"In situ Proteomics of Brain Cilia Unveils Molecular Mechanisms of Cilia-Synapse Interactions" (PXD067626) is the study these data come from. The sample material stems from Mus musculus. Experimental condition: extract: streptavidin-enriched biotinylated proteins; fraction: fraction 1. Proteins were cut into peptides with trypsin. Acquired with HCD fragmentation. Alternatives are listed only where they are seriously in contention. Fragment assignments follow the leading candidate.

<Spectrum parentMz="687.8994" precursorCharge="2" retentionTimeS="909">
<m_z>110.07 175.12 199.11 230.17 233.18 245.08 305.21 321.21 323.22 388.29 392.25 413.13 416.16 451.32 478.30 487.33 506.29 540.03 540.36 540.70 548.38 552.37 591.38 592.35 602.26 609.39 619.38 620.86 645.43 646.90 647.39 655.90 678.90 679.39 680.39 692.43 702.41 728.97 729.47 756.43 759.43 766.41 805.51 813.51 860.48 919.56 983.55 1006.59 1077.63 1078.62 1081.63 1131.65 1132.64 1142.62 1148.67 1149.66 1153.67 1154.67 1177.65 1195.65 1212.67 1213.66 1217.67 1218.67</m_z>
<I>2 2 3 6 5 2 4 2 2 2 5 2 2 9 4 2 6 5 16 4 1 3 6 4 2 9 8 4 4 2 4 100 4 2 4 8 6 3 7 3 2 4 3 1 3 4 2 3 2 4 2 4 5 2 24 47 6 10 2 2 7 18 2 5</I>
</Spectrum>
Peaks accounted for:
y1 +K[TMTpro]: 451.32
y2 +T: 552.37
y3 +G: 609.39
y4 +M[Oxidation]: 756.43
y6 +NL: 983.55
b1 +[TMTpro]-S: 392.25
b2 +N: 506.29
b3 +L: 619.38
b4 +M[Oxidation]: 766.41
y4-CH4SO: 692.43
y5-CH4SO: 805.51
y6-CH4SO: 919.56
b4-CH4SO: 702.41
b5-CH4SO: 759.43
b6-CH4SO: 860.48
a2: 478.30
a3: 591.38
prec-CH4SO²⁺: 655.90
prec-H2O²⁺: 678.90
prec-NH3²⁺: 679.39
tag ion: 305.21
What it could be:
#1 [TMTpro]-SNLM[Oxidation]GTK[TMTpro] - 0.99
Formula: C46[13C]14H105N11[15N]4O18S; Precursor mass error: +0.6 ppm; Cleavages seen: 6 of 6; Stretches of unproven order: none